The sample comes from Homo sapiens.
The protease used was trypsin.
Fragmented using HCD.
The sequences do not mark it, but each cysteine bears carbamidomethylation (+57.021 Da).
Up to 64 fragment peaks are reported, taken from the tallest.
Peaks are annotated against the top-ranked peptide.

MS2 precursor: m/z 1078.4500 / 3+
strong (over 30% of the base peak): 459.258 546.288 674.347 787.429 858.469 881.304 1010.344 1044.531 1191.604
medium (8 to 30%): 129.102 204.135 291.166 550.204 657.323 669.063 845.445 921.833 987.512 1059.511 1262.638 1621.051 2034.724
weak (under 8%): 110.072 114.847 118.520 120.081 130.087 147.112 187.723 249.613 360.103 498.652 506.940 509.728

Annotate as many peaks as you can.
y5 459.258
y6 546.288
y11 1044.531
b8 1010.344
y12 1191.604
b7 881.304
y9 858.469
y8 787.429
y7 674.347
y13 1262.638
y7-NH3 657.323
b4 550.204
y3 291.166
y2 204.135
y1-H2O 129.102
b15²⁺ 921.833
y10 987.512
int DED 360.103
y1 147.112
imm(F) 120.081
y1-NH3 130.087
imm(H) 110.072

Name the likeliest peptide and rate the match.
[Gln->pyro-Glu]-QWDHSEDEKETDEDDEAFGEALQSPASGK
ID confidence: 0.99
Other possibilities: none in contention

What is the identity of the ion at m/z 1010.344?
The peak at m/z 1010.344 belongs to b8, i.e. the first 8 residues (QWDHSEDE), charge 1+.

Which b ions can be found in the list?
b4, b7, b8 and b15.

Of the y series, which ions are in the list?
y1, y2, y3, y5, y6, y7, y8, y9, y10, y11, y12 and y13.